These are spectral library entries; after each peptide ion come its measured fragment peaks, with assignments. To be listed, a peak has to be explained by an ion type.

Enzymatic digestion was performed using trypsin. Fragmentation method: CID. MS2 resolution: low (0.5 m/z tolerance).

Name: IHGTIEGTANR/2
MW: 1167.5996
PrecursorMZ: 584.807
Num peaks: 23
223.2 3 a2
234.2 9 b2-NH3
251.2 26 b2
290.3 3 b3-H2O
308.3 4 b3
360.3 3 y3
391.3 3 b4-H2O
409.3 4 b4
494.4 3 a5
500.3 4 y5-H2O
501.4 5 y5-NH3
504.4 5 b5-H2O
647.4 23 y6
648.4 5 y6 isotope
651.4 7 b6
760.5 16 y7
761.5 4 y7 isotope
809.4 6 b8
843.5 9 y8-H2O
861.5 13 y8
900.5 13 y9-H2O
918.6 100 y9
919.5 35 y9 isotope
Match confidence: high, 98%

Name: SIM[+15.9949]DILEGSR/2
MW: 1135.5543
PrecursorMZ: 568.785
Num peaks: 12
319.3 88 y3
348.3 26 b3
430.3 29 y4-H2O
448.4 21 y4
561.4 29 y5
671.4 20 b6-H2O
674.5 45 y6
689.5 23 b6
789.5 95 y7
934.5 19 a9
936.6 100 y8
937.5 23 y8 isotope
Match confidence: high, 99%

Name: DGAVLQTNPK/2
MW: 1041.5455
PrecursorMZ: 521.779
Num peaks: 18
173.1 6 b2
244.1 38 y2 or b3
315.2 8 a4
343.2 29 b4
358.3 12 y3
435.9 6 y8 2+
438.2 7 b5-H2O
569.3 4 y5-H2O
584.3 6 b6
587.3 43 y5
588.3 7 y5 isotope
667.4 4 b7-H2O
682.4 6 y6-H2O
685.4 8 b7
700.4 100 y6
701.4 11 y6 isotope
781.4 5 b8-H2O
799.4 30 b8 or y7
Match confidence: high, 99%

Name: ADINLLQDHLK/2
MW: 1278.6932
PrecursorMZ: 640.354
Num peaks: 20
397.3 20 y3
414.2 19 b4
490.8 28 y8 2+
494.2 11 y4-H2O
499.3 9 a5
509.3 8 b5-H2O
510.2 17 b5-NH3
512.2 26 y4
547.4 73 y9 2+
735.4 9 y6-H2O
753.4 100 y6
754.4 27 y6 isotope
866.5 35 y7
867.5 15 y7 isotope
963.5 7 y8-NH3
980.6 31 y8
981.6 13 y8 isotope
1020.5 7 b9
1133.5 9 b10
1134.6 6 b10 isotope
Match confidence: high, 99%

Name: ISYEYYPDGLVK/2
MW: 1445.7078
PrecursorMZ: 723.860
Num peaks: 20
346.3 8 b3-H2O
416.4 10 y4
493.3 11 b4
628.4 45 y6
638.4 15 b5-H2O
773.5 97 y7-H2O
791.5 100 y7
792.5 48 y7 isotope
801.3 14 b6-H2O
802.5 6 b6-H2O isotope
819.5 22 b6
820.6 12 b6 isotope
954.5 96 y8
955.6 49 y8 isotope
1083.6 25 y9
1084.6 17 y9 isotope
1246.7 15 y10
1247.7 11 y10 isotope
1333.7 9 y11
1334.7 6 y11 isotope
Match confidence: high, 99%